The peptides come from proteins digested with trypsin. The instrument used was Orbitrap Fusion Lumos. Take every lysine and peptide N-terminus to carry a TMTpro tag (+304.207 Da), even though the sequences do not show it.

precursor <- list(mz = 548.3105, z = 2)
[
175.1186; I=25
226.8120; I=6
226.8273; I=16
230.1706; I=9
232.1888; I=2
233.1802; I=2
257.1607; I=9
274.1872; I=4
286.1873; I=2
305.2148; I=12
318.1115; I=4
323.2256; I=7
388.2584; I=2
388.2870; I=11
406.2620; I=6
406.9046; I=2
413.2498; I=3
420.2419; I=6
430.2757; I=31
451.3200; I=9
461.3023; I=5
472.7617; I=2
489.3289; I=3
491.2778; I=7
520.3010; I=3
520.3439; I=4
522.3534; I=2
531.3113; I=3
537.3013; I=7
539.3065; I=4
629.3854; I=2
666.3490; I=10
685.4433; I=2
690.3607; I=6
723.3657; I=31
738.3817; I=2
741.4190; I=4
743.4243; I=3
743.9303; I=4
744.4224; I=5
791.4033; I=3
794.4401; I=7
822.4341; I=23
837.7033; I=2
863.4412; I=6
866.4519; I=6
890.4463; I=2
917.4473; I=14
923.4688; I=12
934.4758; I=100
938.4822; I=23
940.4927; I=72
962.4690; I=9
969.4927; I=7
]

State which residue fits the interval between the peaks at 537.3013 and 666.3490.
The step is 129.0477; glutamate (E) has residue mass 129.0426 and matches it.

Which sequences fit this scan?
TMEGVVR
Confidence: 0.99

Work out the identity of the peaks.
* 175.1186 = y1
* 257.1607 = y2-NH3
* 274.1872 = y2
* 305.2148 = intact tag
* 318.1115 = internal MEG
* 406.2620 = b1
* 413.2498 = y4-NH3
* 430.2757 = y4
* 537.3013 = b2
* 539.3065 = precursor-H2O²⁺
* 666.3490 = b3
* 690.3607 = y6
* 723.3657 = b4
* 794.4401 = a5
* 822.4341 = b5

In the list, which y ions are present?
y1, y2, y4 and y6.

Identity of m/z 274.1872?
m/z 274.1872 is due to y2, that is, the last 2 residues (VR), charge 1+.